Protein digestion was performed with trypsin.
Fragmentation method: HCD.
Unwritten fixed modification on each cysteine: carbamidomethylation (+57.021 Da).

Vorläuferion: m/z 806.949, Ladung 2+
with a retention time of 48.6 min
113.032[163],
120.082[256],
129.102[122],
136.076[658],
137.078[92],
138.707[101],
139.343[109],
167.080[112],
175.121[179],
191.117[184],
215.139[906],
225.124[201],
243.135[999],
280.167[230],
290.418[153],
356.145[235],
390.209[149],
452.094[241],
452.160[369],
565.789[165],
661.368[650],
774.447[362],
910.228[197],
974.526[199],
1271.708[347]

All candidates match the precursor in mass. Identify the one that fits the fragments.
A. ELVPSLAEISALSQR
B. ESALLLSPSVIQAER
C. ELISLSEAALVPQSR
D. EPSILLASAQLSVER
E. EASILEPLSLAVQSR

Chosen: A (ELVPSLAEISALSQR).

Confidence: almost certain
Peak annotations: y1+ = 175.121 | a2+ = 215.139 | b2-H2O+ = 225.124 | b2+ = 243.135 | y3+ = 390.209 | y6+ = 661.368 | y7+ = 774.447 | y9+ = 974.526 | y12+ = 1271.708